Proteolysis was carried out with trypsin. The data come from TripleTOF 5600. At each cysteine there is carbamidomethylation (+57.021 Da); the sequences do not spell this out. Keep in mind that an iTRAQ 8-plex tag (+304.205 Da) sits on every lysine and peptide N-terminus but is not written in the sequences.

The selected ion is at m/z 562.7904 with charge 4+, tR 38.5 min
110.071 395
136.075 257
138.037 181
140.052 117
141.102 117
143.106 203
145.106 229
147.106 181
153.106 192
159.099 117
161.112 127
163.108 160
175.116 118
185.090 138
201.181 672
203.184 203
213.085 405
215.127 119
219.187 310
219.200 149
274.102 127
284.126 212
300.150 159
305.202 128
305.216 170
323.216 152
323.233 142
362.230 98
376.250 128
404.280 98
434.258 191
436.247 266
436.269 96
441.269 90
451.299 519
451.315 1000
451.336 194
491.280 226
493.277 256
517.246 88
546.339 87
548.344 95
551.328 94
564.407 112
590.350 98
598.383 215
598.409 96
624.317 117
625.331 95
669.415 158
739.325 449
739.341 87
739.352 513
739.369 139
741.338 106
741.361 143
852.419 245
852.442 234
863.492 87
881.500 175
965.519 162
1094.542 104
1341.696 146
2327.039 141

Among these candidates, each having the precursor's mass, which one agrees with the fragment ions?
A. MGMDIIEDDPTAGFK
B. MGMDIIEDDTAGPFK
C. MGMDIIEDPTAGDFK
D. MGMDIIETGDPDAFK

It is D, MGMDIIETGDPDAFK. Matched fragment ions of the b and y series: 9 for A, 9 for B, 9 for C and 11 for D.

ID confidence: 0.99
Explained peaks:
- y1, 451.315
- y2, 598.383
- y3, 669.415
- y5, 881.500
- b1, 436.247
- b2, 493.277
- b3, 624.317
- b4, 739.341
- b5, 852.419
- b6, 965.519
- b7, 1094.542
- y5-18, 863.492
- internal TGD, 274.102